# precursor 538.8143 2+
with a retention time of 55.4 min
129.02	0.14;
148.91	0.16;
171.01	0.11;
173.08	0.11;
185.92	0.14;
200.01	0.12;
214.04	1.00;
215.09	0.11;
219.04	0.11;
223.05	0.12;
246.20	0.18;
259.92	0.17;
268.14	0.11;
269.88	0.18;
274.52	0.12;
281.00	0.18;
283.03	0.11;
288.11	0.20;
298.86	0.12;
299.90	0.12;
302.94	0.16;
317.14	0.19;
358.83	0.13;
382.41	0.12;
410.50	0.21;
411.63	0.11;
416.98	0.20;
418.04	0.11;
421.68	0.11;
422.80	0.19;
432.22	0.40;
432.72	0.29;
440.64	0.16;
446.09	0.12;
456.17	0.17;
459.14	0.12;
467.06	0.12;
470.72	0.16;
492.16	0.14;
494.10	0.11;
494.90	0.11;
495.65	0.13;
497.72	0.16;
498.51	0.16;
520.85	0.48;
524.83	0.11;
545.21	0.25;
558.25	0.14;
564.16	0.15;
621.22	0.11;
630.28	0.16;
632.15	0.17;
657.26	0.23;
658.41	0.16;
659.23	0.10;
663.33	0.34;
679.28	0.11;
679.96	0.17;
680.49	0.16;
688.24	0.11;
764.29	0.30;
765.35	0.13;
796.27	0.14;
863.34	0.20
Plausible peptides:
1. VNVTVFNRK [99%]
Modifications: none
Chemical formula: C48H81N15O13
Error: +0.2 ppm
Share of listed intensity explained: 25%
Bond coverage: 4 of 8
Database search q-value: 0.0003
Neutral mass: 1075.614 Da
Residues the ladder does not order: V1-N2, F6-K9
Ion assignments: y1-H2O at 129.02; a2 at 185.92; b2 at 214.04; y7^2 at 432.22; y4 at 564.16; y5 at 663.33; y6 at 764.29; y6 13C at 765.35; y7 at 863.34

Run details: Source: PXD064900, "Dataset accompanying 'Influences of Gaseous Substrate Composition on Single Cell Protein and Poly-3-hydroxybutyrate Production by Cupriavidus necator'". Sample: Cupriavidus necator H16. Digestion was done with trypsin. MS/MS acquired on Orbitrap Fusion Lumos. Fragment tolerance: 0.5 m/z.